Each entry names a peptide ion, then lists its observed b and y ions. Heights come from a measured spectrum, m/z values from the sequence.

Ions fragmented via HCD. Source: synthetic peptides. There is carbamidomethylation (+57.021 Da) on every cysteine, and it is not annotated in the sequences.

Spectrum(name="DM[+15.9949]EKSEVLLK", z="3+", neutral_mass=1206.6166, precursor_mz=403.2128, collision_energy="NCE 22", mz=[147.1128,187.1441,236.6783,260.1969,260.6072,263.0696,304.1232,344.7156,368.6445,373.2809,392.1122,408.7631,418.1787,472.3493,473.2844,474.7208,520.2072,546.8021,601.3920,607.2392,688.4240,736.2818,835.3502,948.4343], h=[44,14,17,53,3,25,3,8,20,100,9,25,8,68,72,2,5,30,14,4,22,47,22,9], ann=["y1","y3^2","y4^2","y2","b4^2","b2","b5^2","y6^2","b6^2","y3","b3","y7^2","b7^2","y4","y8^2","b8^2","b4","y9^2","y5","b5","y6","b6","b7","b8"])

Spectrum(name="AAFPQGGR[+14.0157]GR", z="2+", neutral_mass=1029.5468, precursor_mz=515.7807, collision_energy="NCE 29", mz=[143.0815,175.1190,232.1404,290.1499,371.2094,444.7436,480.2621,515.2612,644.3587,741.4114], h=[2,2,1,3,42,19,4,100,3,12], ann=["b2","y1","y2","b3","y7^2","y8^2","y9^2","b5","y6","y7"])

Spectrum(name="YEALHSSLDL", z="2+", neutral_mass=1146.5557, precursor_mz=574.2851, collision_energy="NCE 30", mz=[132.1019,247.1288,293.1132,360.2129,364.1503,394.6823,451.2243,477.2344,508.7378,534.2770,614.2933,671.3359,701.3253,784.4199,788.3574,855.4570,901.4414,984.4996,1016.4683], h=[81,100,89,3,19,7,10,3,32,3,28,21,20,8,25,69,27,22,81], ann=["y1","y2","b2","y3","b3","b7^2","b8^2","b4","b9^2","y5","b5","y6","b6","y7","b7","y8","b8","y9","b9"])

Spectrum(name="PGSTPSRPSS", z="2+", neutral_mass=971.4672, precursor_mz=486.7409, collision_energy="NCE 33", mz=[155.0815,242.1135,290.1347,315.6639,343.1612,366.1878,533.2678,630.3206,731.3682,818.4003,875.4218], h=[31,18,5,8,3,3,5,100,17,41,95], ann=["b2","b3","y3","y6^2","b4","y7^2","y5","y6","y7","y8","y9"])

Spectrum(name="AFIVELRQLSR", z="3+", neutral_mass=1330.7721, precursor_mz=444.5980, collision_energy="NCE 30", mz=[175.1190,219.1128,332.1969,386.7430,451.2643,500.7986,503.2936,557.3406,630.8748], h=[3,10,1,12,11,49,1,100,12], ann=["y1","b2","b3","y6^2","y7^2","y8^2","y4","y9^2","y10^2"])

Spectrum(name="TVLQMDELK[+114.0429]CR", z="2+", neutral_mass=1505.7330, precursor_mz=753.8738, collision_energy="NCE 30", mz=[175.1190,201.1234,314.2074,335.1496,442.2660,533.2444,573.3065,577.2875,597.2737,653.8157,690.3716,819.4141,934.4411,1065.4816,1193.5402,1306.6243], h=[10,59,13,18,4,6,4,19,7,19,19,24,67,100,46,27], ann=["y1","b2","b3","y2","b4","y7^2","b5","y3","y8^2","y9^2","y4","y5","y6","y7","y8","y9"])

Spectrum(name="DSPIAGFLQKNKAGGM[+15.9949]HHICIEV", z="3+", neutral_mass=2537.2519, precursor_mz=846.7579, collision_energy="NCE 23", mz=[413.2031,484.2402,520.2436,1010.0151,1028.0167,1063.5353,1120.0774,1168.6038], h=[40,40,20,40,80,100,20,40], ann=["b4","b5","y4","b19^2","y18^2","y19^2","y20^2","y21^2"])

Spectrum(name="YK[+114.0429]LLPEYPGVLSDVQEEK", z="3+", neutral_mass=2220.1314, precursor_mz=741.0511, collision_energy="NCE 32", mz=[136.0744,147.1128,276.1554,365.2183,405.1980,406.2085,429.7396,511.2713,519.2925,533.2566,559.7977,588.3084,600.8090,632.3766,637.8426,682.3406,729.4294,747.3519,834.3840,858.4720,947.4680,1021.5353,1046.5364,1103.5579,1175.6095,1200.6107,1274.6780,1363.6740], h=[86,8,12,3,13,11,2,3,17,23,1,4,71,47,1,11,2,28,100,56,92,58,16,40,14,42,4,1], ann=["imm. Y","y1","y2","b5^2","y3","b2","b6^2","b7^2","b3","y4","b8^2","b9^2","y11^2","b4","b10^2","y12^2","b5","y6","y7","b6","y8","b7","y9","y10","b9","y11","b10","y12"])

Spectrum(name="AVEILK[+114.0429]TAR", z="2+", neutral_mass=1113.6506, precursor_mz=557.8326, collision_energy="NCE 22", mz=[171.1128,175.1190,246.1561,300.1554,347.2037,351.7165,408.2585,413.2395,472.7798,522.3140,526.3235,589.3416,702.4257,768.4614,815.5098,869.5091,940.5462,944.5524], h=[61,25,19,66,40,3,10,53,98,16,34,91,100,23,73,14,14,93], ann=["b2","y1","y2","b3","y3","y5^2","y6^2","b4","y7^2","y8^2","b5","y4","y5","b6","y6","b7","b8","y7"])